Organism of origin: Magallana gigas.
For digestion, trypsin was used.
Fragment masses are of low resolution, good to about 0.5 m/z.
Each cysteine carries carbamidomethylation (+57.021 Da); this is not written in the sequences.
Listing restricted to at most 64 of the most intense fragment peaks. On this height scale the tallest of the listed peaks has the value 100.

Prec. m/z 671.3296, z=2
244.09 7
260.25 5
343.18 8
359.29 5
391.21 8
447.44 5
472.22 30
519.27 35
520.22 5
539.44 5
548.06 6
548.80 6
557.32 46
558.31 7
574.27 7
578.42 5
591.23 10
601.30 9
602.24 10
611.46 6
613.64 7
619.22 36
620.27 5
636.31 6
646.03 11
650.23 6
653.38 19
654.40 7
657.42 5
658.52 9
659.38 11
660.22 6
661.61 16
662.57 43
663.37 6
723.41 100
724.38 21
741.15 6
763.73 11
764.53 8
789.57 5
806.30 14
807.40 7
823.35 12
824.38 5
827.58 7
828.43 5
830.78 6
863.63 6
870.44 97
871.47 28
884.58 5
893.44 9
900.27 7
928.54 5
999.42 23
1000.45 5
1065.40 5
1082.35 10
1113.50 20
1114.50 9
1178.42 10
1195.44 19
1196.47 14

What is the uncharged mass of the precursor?
Mass (neutral) 1340.645 Da, computed as (m/z − 1.00728) × 2.

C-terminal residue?
K = lysine.

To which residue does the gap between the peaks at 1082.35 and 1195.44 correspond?
Gap of 113.09 observed, consistent with residue mass 113.08 for leucine or isoleucine (L/I).

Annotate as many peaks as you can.
260.25 (y2), 359.29 (y3), 519.27 (y4), 723.41 (y6), 870.44 (y7), 999.42 (y8), 1113.50 (y9), 557.32 (y9²⁺), 343.18 (b3), 472.22 (b4), 619.22 (b5), 823.35 (b7), 1082.35 (b9), 1195.44 (b10), 601.30 (b5-H2O), 602.24 (b5-NH3), 806.30 (b7-NH3), 1065.40 (b9-NH3), 1178.42 (b10-NH3), 591.23 (a5), 662.57 (p-H2O²⁺), 520.22 (y4 isotope), 620.27 (b5 isotope), 724.38 (y6 isotope), 807.40 (b7-NH3 isotope), 824.38 (b7 isotope), 871.47 (y7 isotope), 1000.45 (y8 isotope), 1114.50 (y9 isotope), 1196.47 (b10 isotope)

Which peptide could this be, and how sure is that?
DLNEFGFCVLK
Confidence in the match: 99%

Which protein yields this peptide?
Transmembrane protein 63B (CGI_10019444, K1R6C7), residues 92 to 102; the same sequence is also encoded elsewhere (other genes: 2).

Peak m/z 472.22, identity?
The peak at m/z 472.22 is assigned to b4, which represents the first 4 residues (DLNE), charge 1+.